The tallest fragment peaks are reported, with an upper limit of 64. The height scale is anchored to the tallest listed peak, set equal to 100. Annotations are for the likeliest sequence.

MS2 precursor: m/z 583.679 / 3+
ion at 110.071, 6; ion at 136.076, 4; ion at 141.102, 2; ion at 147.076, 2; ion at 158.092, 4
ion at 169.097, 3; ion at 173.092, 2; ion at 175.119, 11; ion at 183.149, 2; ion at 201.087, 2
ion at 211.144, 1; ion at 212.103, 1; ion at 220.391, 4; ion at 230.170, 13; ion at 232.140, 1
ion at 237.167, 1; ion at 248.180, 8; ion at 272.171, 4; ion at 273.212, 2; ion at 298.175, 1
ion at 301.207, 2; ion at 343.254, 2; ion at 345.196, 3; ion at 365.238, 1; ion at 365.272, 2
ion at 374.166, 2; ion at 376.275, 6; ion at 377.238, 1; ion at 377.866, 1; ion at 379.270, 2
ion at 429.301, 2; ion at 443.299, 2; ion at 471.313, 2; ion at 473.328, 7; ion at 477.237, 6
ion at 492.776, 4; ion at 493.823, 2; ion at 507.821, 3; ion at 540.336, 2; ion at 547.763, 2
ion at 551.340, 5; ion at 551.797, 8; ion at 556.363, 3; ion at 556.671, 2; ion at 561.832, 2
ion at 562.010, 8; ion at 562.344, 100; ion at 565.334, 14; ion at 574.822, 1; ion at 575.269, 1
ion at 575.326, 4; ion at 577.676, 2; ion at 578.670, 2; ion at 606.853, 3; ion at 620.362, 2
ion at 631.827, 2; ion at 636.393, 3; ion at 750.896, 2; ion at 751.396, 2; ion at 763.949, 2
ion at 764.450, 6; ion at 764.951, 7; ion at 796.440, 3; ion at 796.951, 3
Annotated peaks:
m/z 376.275: y1
m/z 473.328: y2
m/z 237.167: y2^2
m/z 620.362: y3
m/z 379.270: b3^2
m/z 443.299: b4^2
m/z 507.821: b5^2
m/z 565.334: b6^2
m/z 556.363: y3-CH4SO
m/z 562.344: precursor-CH4SO^3
m/z 577.676: precursor-H2O^3
m/z 230.170: whole tag
Rank 1: (tmt)-K(tmt)GLQEDM(ox)PK(tmt), probability 0.90
Modifications: a TMT 6/10/11-plex tag on the N-terminus, a TMT 6/10/11-plex tag on K1, oxidation on M7 and a TMT 6/10/11-plex tag on K9 | Chemical formula: C68[13C]12H136N15[15N]3O22S | Protein match: Glycine betaine ABC transporter substrate-binding protein (DQK91_03140, A0A6P1ZJF1) | Position in protein: 227-235

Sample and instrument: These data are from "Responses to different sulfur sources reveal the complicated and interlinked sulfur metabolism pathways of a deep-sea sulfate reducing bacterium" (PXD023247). The sample was obtained from Oceanidesulfovibrio marinus. Digestion was done with trypsin. The spectra come from Q Exactive Plus, and fragmentation was by HCD.